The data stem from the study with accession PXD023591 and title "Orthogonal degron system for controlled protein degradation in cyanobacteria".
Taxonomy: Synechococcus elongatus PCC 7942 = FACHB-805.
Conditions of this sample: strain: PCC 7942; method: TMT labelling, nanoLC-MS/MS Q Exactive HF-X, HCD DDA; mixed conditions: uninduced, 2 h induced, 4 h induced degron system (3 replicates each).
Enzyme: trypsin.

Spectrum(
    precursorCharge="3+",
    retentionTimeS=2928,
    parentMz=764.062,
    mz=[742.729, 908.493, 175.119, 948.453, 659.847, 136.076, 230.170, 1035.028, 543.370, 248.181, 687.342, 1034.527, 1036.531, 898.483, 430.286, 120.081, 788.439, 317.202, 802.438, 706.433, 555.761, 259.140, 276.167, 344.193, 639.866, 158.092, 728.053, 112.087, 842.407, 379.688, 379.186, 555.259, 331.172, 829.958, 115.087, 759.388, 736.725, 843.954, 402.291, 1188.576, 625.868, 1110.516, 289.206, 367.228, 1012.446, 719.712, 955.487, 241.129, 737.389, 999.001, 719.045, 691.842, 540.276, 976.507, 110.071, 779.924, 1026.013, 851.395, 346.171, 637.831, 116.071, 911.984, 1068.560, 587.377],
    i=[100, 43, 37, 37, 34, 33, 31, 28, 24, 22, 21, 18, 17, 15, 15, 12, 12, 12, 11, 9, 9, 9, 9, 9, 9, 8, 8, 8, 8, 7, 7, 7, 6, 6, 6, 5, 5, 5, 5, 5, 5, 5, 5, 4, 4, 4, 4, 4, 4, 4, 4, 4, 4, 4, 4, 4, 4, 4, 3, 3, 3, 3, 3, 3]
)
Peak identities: 175.119 y1 | 276.167 y2 | 540.276 y4 | 1012.446 y9 | 691.842 y12++ | 317.202 b1 | 430.286 b2 | 543.370 b3 | 706.433 b4 | 908.493 b6 | 639.866 b9++ | 802.438 b13++ | 158.092 y1-NH3 | 259.140 y2-NH3 | 851.395 y8-CH4SO | 948.453 y9-CH4SO | 659.847 y12-CH4SO++ | 999.001 b16-H2O++ | 289.206 a1 | 402.291 a2 | 742.729 parent-CH4SO+++ | 112.087 imm R-NH3 | 136.076 imm Y | 230.170 cleaved tag
Putative peptide: (tmt)-SLLYSDITRPGGNM(ox)YTTR
Assignment confidence: 99%
Protein: Allophycocyanin beta chain (apcB, P06113)